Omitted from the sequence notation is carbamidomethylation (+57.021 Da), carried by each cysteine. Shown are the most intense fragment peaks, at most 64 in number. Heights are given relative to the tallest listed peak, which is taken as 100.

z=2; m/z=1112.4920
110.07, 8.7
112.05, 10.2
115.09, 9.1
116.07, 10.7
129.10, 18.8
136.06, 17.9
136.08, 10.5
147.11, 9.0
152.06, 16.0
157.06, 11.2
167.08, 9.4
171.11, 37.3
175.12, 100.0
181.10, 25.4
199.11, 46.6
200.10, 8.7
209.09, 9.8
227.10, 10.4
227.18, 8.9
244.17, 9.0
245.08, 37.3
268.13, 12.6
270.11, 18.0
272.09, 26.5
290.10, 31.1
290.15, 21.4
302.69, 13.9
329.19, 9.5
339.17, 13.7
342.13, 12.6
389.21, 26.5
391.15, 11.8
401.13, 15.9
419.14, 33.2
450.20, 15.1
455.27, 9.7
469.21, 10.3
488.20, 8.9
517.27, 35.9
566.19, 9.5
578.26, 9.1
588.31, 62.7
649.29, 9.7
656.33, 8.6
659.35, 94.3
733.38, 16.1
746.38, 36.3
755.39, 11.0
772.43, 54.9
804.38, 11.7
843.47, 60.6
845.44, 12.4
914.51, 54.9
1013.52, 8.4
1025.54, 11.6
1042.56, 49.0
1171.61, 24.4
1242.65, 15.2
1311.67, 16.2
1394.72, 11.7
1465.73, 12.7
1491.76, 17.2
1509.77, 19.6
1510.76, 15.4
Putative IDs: {"SSDEPTPTS[Phospho]AEQAALAAQVDR": "fairly confident, 95%"}
Elemental formula: C87H143N26O40P
Calculated mass: 2222.9693 Da
Error: +0.1 ppm
Organism: Neurospora crassa
Residues the ladder does not order: S1-D3, P5-T6, P7-S9
Ions assigned: b2-H2O = 157.06, int(PT-CO) = 171.11, y1 = 175.12, int(PT-H2O) = 181.10, int(PT) = 199.11, int(QA) = 200.10, int(EP-H2O) = 209.09, int(EP) = 227.10, int(DE) = 245.08, b3-H2O = 272.09, b3 = 290.10, y2 = 290.15, int(DEP) = 342.13, y3 = 389.21, a4 = 391.15, b4-H2O = 401.13, b4 = 419.14, y4 = 517.27, int(PTS[Phospho]AE) = 566.19, y5 = 588.31, y13-H3PO4++ = 656.33, y6 = 659.35, y7 = 772.43, y15++ = 804.38, y8 = 843.47, y9 = 914.51, y10-NH3 = 1025.54, y10 = 1042.56, y11 = 1171.61, y12 = 1242.65, y13-H3PO4 = 1311.67, y15-H3PO4 = 1509.77

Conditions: Source species: Neurospora crassa. The sample: strain: FGSC 2489; genotype: wild type; medium: Vogel's salts, pre-grown on 2% sucrose; treatment: D-xylose; dose: 2 mM; time: 2 minute; extract: IMAC phosphopeptide enrichment. enzyme=trypsin. Run on Q Exactive.